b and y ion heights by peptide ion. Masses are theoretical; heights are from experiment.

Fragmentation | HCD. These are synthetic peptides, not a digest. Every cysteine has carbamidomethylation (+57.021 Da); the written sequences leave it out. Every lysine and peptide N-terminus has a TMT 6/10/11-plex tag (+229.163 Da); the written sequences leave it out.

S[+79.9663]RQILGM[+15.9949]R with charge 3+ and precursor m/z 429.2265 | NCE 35
175.119 100 = y1
246.634 4 = y4²⁺
277.138 22 = b2²⁺
341.168 18 = b3²⁺
379.176 39 = y3
397.710 22 = b4²⁺
445.255 3 = y7²⁺
454.252 5 = b5²⁺
482.763 12 = b6²⁺
492.260 36 = y4
553.270 4 = b2
605.344 8 = y5

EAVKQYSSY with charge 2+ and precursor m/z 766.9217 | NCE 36
182.081 9 = y1
269.113 9 = y2
359.213 78 = b1
430.250 91 = b2
443.792 48 = b4²⁺
507.821 100 = b5²⁺
529.318 82 = b3
589.353 75 = b6²⁺
632.869 65 = b7²⁺
676.385 39 = b8²⁺
886.576 11 = b4
1004.525 48 = y6
1014.635 11 = b5
1103.593 16 = y7
1174.631 37 = y8

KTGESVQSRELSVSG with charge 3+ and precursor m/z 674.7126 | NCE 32
163.071 100 = y2
262.140 13 = y3
294.218 33 = b1²⁺
344.742 17 = b2²⁺
349.172 3 = y4
373.252 12 = b3²⁺
437.774 88 = b4²⁺
481.290 57 = b5²⁺
530.824 53 = b6²⁺
587.428 7 = b1
594.853 72 = b7²⁺
638.369 27 = b8²⁺
716.420 5 = b9²⁺
780.941 10 = b10²⁺
834.432 17 = y8
837.483 17 = b11²⁺
880.999 72 = b12²⁺
930.533 35 = b13²⁺
962.490 22 = y9
1060.640 3 = b6
1061.559 12 = y10
1148.591 23 = y11
1334.655 8 = y13
1435.702 7 = y14

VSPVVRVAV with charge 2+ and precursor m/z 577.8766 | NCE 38
118.086 7 = y1
189.123 21 = y2
288.192 4 = y3
329.239 4 = b1
416.271 100 = b2
434.284 97 = b6²⁺
444.293 7 = y4
483.819 15 = b7²⁺
513.323 5 = b3
519.337 24 = b8²⁺
543.361 6 = y5
612.392 91 = b4
642.430 3 = y6
711.460 19 = b5
739.482 79 = y7
826.515 3 = y8

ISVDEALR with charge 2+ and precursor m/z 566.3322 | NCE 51
175.119 100 = y1
288.203 8 = y2
343.254 32 = b1
359.240 23 = y3
430.286 39 = b2
488.283 33 = y4
529.355 14 = b3
603.310 3 = y5
644.382 79 = b4
702.378 1 = y6
773.424 19 = b5
789.410 4 = y7
844.461 1 = b6

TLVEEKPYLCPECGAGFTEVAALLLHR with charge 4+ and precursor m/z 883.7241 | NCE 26
175.119 8 = y1
312.178 13 = y2
361.737 3 = y6²⁺
397.256 5 = y7²⁺
425.262 15 = y3
446.790 6 = y8²⁺
511.311 8 = y9²⁺
538.346 17 = y4
561.835 14 = y10²⁺
579.860 44 = b6²⁺
635.369 5 = y11²⁺
651.430 18 = y5
663.880 10 = y12²⁺
699.399 3 = y13²⁺
709.918 9 = b8²⁺
722.467 25 = y6
727.909 3 = y14²⁺
766.460 45 = b9²⁺
793.504 37 = y7
801.456 4 = b5
807.925 3 = y15²⁺
846.476 100 = b10²⁺
872.446 4 = y16²⁺
892.573 20 = y8
920.972 7 = y17²⁺
959.523 27 = b12²⁺
1000.988 2 = y18²⁺
1021.615 13 = y9
1039.539 11 = b13²⁺
1068.049 9 = b14²⁺
1103.568 23 = b15²⁺
1122.663 20 = y10
1132.079 26 = b16²⁺
1205.613 13 = b17²⁺
1256.137 3 = b18²⁺
1269.731 3 = y11
1320.658 6 = b19²⁺
1326.753 6 = y12
1405.711 2 = b21²⁺

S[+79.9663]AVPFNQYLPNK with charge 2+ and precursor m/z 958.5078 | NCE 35
376.276 19 = y1
397.169 13 = b1
468.206 6 = b2
490.319 5 = y2
567.274 34 = b3
587.371 100 = y3
675.374 1 = y9²⁺
700.456 16 = y4
811.395 1 = b5
863.519 6 = y5
925.438 1 = b6
991.577 2 = y6
1105.620 2 = y7
1349.741 11 = y9

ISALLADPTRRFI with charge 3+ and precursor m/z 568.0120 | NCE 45
132.102 2 = y1
279.170 2 = y2
296.190 1 = y4²⁺
343.254 30 = b1
346.714 1 = y5²⁺
395.240 94 = y6²⁺
430.286 42 = b2
435.271 8 = y3
488.272 2 = y8²⁺
501.323 100 = b3
544.814 2 = y9²⁺
614.407 86 = b4
680.391 2 = y12²⁺
692.420 1 = y5
727.492 22 = b5
789.473 10 = y6
798.529 6 = b6
913.556 17 = b7
975.537 1 = y8

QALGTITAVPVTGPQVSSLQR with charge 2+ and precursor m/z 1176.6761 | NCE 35
175.119 8 = y1
303.178 2 = y2
358.229 34 = b1
416.262 2 = y3
429.266 42 = b2
503.294 3 = y4
542.350 28 = b3
590.326 5 = y5
599.371 17 = b4
689.394 3 = y6
700.419 31 = b5
813.503 19 = b6
914.551 27 = b7
971.527 11 = y9
985.588 31 = b8
1072.575 10 = y10
1084.656 45 = b9
1171.643 3 = y11
1268.696 100 = y12
1280.778 4 = b11
1367.764 15 = y13
1381.825 1 = b12
1438.801 17 = y14
1539.849 30 = y15
1652.933 12 = y16
1753.981 7 = y17
1811.002 22 = y18
1924.086 8 = y19
1995.123 7 = y20

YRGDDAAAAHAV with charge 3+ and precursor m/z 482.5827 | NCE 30
118.086 2 = y1
189.123 7 = y2
326.182 3 = y3
361.195 6 = b4²⁺
418.709 13 = b5²⁺
454.227 1 = b6²⁺
489.746 5 = b7²⁺
525.264 30 = b8²⁺
560.783 100 = b9²⁺
610.331 1 = y7
629.312 4 = b10²⁺
1049.521 1 = b8
1120.558 2 = b9

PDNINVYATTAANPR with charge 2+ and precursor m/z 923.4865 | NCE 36
175.119 29 = y1
272.172 100 = y2
386.215 19 = y3
442.250 12 = b2
457.252 20 = y4
528.289 25 = y5
629.337 21 = y6
669.377 16 = b4
730.384 25 = y7
783.420 47 = b5
801.421 39 = y8
882.488 38 = b6
964.485 60 = y9
1045.552 14 = b7
1063.553 16 = y10
1116.589 8 = b8
1177.596 11 = y11
1217.636 2 = b9

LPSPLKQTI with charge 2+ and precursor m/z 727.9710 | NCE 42
132.102 1 = y1
233.150 1 = y2
343.254 100 = b1
440.307 7 = b2
464.805 4 = y6²⁺
508.321 1 = y7²⁺
527.339 14 = b3
547.871 9 = b6²⁺
556.847 1 = y8²⁺
611.900 5 = b7²⁺
662.424 3 = b8²⁺
718.466 23 = y4
737.476 5 = b5
831.550 5 = y5
928.603 36 = y6
1015.635 9 = y7
1112.688 43 = y8